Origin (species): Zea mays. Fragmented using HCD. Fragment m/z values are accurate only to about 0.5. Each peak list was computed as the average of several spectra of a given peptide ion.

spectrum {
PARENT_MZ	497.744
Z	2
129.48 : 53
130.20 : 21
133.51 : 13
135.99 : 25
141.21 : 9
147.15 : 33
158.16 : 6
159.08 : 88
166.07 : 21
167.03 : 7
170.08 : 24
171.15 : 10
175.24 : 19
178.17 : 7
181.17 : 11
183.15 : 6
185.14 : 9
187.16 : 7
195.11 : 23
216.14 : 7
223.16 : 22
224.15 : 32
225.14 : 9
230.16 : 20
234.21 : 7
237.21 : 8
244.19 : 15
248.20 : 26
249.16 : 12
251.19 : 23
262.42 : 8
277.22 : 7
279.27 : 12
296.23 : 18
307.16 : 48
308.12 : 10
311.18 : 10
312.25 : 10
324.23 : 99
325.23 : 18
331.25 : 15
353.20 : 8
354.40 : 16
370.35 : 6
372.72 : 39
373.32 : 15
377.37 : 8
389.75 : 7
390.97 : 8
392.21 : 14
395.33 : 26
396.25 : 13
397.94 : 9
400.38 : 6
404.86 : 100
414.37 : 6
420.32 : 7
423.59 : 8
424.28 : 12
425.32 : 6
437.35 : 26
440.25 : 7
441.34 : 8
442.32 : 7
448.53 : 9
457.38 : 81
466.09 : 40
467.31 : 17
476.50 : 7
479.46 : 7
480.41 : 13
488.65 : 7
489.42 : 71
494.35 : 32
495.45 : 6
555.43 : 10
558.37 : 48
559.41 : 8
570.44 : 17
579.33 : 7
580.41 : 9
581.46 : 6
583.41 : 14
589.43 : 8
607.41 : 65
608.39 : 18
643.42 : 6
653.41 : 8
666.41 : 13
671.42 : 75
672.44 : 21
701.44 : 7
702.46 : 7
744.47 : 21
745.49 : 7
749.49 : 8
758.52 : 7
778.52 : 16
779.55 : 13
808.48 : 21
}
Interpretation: WHIYM[Oxidation]TK
Estimated confidence: 0.99
Modified residues: oxidation on M5
Calculated monoisotopic mass: 993.4742 Da
Intensity explained: 28%
Backbone bonds with an ion: 6 of 6
Matched peaks:
404.86	y6++
324.23	b2
671.42	y5
558.37	y4
147.15	y1
395.33	y3
437.35	b3
248.20	y2
130.20	y1-NH3
808.48	y6
672.44	y5 isotope
296.23	a2
559.41	y4 isotope
653.41	y5-H2O